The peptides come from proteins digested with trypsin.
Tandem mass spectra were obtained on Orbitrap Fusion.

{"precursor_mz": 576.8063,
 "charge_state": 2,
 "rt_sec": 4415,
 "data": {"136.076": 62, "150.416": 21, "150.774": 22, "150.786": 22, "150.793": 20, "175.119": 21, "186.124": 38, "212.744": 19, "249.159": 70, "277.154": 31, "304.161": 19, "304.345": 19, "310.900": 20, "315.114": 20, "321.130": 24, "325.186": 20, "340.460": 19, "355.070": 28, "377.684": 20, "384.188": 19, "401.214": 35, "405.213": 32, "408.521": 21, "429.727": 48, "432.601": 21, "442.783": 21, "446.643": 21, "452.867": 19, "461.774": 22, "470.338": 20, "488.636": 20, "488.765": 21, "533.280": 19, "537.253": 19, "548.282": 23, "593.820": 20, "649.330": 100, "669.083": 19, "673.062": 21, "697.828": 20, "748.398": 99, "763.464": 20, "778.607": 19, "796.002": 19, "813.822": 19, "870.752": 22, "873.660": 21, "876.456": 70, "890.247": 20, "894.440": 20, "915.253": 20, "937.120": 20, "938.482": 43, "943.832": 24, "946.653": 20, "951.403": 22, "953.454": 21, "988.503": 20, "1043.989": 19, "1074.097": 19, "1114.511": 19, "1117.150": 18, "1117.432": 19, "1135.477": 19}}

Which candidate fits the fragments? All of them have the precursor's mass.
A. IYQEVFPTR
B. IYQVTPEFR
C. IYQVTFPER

C fits best. b and y ions that find a matching peak: 5 for A, 7 for B and 9 for C.

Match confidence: very high, 99%
Fragment ions: 136.076 imm. Y; 175.119 y1; 249.159 a2; 277.154 b2; 304.161 y2; 384.188 y3-NH3; 401.214 y3; 405.213 b3; 429.727 y7-H2O(2+); 548.282 y4; 649.330 y5; 748.398 y6; 876.456 y7